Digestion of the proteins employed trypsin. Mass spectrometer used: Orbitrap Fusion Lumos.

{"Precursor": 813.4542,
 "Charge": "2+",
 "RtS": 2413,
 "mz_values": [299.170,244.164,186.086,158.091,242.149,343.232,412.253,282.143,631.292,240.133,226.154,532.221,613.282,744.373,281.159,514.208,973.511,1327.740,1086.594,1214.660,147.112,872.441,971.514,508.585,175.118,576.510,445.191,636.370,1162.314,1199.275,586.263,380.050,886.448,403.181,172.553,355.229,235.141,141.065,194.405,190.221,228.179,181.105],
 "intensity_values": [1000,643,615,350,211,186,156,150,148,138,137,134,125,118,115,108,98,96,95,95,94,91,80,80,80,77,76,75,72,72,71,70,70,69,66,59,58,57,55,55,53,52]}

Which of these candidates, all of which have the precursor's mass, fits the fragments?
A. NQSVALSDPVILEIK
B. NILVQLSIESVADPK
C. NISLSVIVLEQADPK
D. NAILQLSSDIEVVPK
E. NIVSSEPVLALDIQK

It's D: NAILQLSSDIEVVPK. The matched b and y ions number 1 for A, 2 for B, 2 for C, 10 for D and 1 for E.

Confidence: 99%
Assignments: 147.112 y1, 244.164 y2, 343.232 y3, 973.511 y9, 1086.594 y10, 1214.660 y11, 1327.740 y12, 186.086 b2, 299.170 b3, 412.253 b4, 226.154 y2-H2O, 281.159 b3-H2O, 282.143 b3-NH3, 636.370 b6-NH3, 158.091 a2, 242.149 int LQ, 403.181 int LSSD, 445.191 int SDIE